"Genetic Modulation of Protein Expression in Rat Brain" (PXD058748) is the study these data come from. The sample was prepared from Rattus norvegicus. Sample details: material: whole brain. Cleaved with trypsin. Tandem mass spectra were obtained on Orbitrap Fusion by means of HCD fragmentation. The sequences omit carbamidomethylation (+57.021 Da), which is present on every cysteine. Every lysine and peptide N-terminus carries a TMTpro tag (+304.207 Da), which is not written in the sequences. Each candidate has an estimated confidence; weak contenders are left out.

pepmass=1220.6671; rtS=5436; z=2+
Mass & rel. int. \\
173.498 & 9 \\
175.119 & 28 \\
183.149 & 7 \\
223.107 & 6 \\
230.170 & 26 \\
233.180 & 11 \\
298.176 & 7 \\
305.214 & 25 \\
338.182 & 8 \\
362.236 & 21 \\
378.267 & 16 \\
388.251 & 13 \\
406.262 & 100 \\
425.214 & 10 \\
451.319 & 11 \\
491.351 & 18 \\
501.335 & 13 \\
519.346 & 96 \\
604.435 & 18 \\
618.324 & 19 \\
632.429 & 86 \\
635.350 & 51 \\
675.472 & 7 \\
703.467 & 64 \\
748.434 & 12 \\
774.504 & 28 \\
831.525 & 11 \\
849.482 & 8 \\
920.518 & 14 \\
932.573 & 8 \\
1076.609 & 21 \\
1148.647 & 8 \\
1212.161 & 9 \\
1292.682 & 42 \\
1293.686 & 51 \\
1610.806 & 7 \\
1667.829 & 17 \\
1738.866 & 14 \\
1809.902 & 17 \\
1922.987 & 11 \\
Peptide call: TLLAAGTTDSEGVATLPLSYR
Confidence in the match: 99%
Chemical formula: C101[13C]7H179N25[15N]2O36
Precursor mass error: +0.6 ppm
Explained intensity: 82%
Backbone bonds with an ion: 16 of 20
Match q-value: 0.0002
Source protein: Family with sequence similarity 171, member A2 (Fam171a2, D3ZT47)
Organism: Rattus norvegicus
Neutral mass: 2439.320 Da
Peaks accounted for:
175.119: y1
298.176: int. PLS
305.214: intact tag
338.182: y2
378.267: a1
406.262: b1
425.214: y3
491.351: a2
501.335: b2-H2O
519.346: b2
604.435: a3
618.324: y5-NH3
632.429: b3
635.350: y5
675.472: a4
703.467: b4
748.434: y6
774.504: b5
831.525: b6
849.482: y7
920.518: y8
932.573: b7
1076.609: y10
1148.647: b9
1212.161: precursor-NH3^2+
1292.682: y12
1293.686: y12 isotope